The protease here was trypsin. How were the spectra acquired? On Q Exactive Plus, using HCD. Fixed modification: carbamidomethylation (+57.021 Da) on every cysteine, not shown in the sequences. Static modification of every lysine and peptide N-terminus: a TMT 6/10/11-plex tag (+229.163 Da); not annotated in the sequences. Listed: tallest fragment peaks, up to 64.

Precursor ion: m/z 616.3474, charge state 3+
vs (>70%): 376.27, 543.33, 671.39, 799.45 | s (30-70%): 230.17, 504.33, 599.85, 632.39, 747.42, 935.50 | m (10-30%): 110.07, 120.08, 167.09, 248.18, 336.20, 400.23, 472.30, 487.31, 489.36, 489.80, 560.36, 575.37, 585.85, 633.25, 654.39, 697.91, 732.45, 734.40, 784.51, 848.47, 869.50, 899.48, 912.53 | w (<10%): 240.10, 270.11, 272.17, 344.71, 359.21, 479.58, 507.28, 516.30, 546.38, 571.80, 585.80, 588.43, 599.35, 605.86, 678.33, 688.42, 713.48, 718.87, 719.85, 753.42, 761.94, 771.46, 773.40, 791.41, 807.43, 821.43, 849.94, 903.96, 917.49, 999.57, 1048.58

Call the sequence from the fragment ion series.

In neutral form, the 3+ precursor at m/z 616.3474 has a mass of 1846.020 Da.

y series read C-terminus first; origin at water plus a proton (19.018):
y1 376.27: +357.25 = K(+229.16)
y2 504.33: +128.06 = Q
y3 575.37: +71.04 = A
y4 632.39: +57.02 = G
y5 747.42: +115.03 = a gap consistent with D
y6 848.47: +101.05 = T
y7 935.50: +87.03 = S
y8 1048.58: +113.08 = L/I
Remaining mass between the last y ion and MH+: 798.45 = an unassigned stretch

b series, N-terminal end first, starting from the mass of a proton (1.007):
b1 359.21: +358.20 = E with the terminal +229.16
b2 472.30: +113.09 = L/I
b3 543.33: +71.03 = A
b4 671.39: +128.06 = Q
b5 799.45: +128.06 = Q
b6 912.53: +113.08 = L/I
b7 999.57: +87.04 = S

That gives ELAQQLST[115.03]GAQK; these steps do not settle the rest. L = Leu or Ile.

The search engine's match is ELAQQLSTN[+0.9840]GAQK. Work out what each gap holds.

Gap 115.03 -> N[+0.9840] (115.027)
Total: 1846.020 Da calculated, 1846.020 Da from the precursor.

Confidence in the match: 99%
What each peak is: 230.17 [tag ion]; 359.21 [b1]; 376.27 [y1]; 472.30 [b2]; 487.31 [y2-NH3]; 504.33 [y2]; 543.33 [b3]; 575.37 [y3]; 632.39 [y4]; 671.39 [b4]; 747.42 [y5]; 771.46 [a5]; 799.45 [b5]; 848.47 [y6]; 912.53 [b6]; 917.49 [y7-H2O]; 935.50 [y7]; 999.57 [b7]; 1048.58 [y8]